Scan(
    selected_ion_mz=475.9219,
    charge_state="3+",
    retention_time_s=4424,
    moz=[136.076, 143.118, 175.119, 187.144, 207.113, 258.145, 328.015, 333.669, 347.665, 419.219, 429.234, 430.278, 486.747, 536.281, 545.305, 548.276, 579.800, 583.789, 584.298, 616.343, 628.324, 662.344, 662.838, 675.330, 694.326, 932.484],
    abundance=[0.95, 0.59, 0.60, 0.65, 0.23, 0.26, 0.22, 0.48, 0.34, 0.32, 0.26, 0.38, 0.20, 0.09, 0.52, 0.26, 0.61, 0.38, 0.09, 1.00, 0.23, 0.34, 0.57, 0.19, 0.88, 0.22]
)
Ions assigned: 143.118 = a(2), 175.119 = y(1), 419.219 = y(12)^3, 429.234 = y(8)^2, 486.747 = y(9)^2, 536.281 = y(10)^2, 579.800 = y(11)^2, 628.324 = y(12)^2
Peptide matches:
* GIPSVN[+0.9840]GRPADVSR 90%
Mods: deamidation on N6 | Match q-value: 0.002 | Precursor neutral mass: 1424.744 Da | Residues whose order the peaks leave open: G1-I2, G7-S13

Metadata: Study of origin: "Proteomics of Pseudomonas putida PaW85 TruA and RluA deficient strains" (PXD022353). Sample origin: Pseudomonas putida KT2440. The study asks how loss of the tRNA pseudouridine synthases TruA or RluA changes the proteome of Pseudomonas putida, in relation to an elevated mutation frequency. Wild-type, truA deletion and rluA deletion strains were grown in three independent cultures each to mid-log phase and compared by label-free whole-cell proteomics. Conditions of this sample: strain: PaW85 (KT2440 isogenic); material: whole cells; genotype: truA deletion; medium: M9 glucose + casamino acids; time: mid-log phase. Peptides were generated by digestion with trypsin. For these measurements the instrument was LTQ Orbitrap XL.